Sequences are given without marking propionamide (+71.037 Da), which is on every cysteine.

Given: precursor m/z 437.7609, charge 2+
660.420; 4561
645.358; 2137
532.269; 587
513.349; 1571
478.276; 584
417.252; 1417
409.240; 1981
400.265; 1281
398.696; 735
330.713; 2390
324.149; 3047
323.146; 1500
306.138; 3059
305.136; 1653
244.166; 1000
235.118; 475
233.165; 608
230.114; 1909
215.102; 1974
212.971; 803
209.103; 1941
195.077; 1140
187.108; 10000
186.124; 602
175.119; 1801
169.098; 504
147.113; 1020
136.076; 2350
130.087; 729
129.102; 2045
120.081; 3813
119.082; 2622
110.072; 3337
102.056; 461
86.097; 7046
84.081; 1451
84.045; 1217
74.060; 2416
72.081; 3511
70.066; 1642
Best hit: DVFIRPK
Chance of being right: 0.98
Chemical formula: C41H67N11O10
Mass error: +0.0 ppm
Backbone bonds with an ion: 5 of 6
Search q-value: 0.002
Protein match: Cytosol aminopeptidase (LAP3, P00727)
Species: Bos taurus
Observed mass: 873.507 Da
Labelled peaks: 187.108 is a2; 86.097 is immonium L/I; 660.420 is y5; 120.081 is immonium F; 72.081 is immonium V; 330.713 is y5(2+); 129.102 is y1-H2O; 215.102 is b2; 70.066 is immonium P; 513.349 is y4; 84.081 is immonium K-NH3; 400.265 is y3; 147.113 is y1; 244.166 is y2; 130.087 is y1-NH3

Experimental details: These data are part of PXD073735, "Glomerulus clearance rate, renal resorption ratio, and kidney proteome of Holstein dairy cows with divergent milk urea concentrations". The sample originates from Bos taurus. Experimental condition: strain: German Holstein; material: kidney cortex and medulla; medium: total mixed ration, 15% crude protein. The protein sample was treated with trypsin for digestion. Tandem mass spectra were obtained on Q Exactive HF.